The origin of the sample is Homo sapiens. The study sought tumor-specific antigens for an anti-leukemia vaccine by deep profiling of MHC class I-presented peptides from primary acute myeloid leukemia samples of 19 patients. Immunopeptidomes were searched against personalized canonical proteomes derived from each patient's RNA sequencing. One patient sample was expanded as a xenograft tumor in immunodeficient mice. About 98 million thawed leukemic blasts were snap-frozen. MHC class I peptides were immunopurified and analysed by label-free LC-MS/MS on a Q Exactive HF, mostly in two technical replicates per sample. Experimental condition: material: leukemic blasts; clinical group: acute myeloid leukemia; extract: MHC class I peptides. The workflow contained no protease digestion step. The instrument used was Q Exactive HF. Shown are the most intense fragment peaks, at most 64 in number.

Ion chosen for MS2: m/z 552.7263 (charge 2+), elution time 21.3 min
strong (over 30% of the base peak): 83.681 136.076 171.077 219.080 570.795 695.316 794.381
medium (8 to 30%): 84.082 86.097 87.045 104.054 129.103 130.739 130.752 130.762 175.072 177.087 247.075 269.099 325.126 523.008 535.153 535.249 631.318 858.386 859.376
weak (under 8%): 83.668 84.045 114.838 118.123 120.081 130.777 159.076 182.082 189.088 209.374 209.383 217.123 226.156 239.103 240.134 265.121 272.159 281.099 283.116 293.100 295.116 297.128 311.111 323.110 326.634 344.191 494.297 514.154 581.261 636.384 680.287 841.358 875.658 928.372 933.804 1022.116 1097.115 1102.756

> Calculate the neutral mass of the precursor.
1103.438 Da, obtained as 2 × (m/z − 1.00728).

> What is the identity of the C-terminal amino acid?
A = alanine.

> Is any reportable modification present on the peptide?
Affirmative: oxidation on M6.

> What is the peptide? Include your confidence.
DMYNRM[Oxidation]TSA
Conf.: firm

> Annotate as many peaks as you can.
m/z 104.05: Imm-M
m/z 136.08: Imm-Y
m/z 159.08: y2-H2O
m/z 177.09: y2
m/z 219.08: a2
m/z 247.08: b2
m/z 581.26: y5
m/z 631.32: y6-CH4SO
m/z 680.29: b5
m/z 695.32: y6
m/z 794.38: y7-CH4SO
m/z 841.36: y7-NH3
m/z 858.39: y7
m/z 928.37: b7

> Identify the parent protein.
Mitochondrial import inner membrane translocase subunit Tim10 (TIMM10, P62072), residues 20 to 28.

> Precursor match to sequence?
Calculated m/z: 552.7261; error: +0.4 ppm.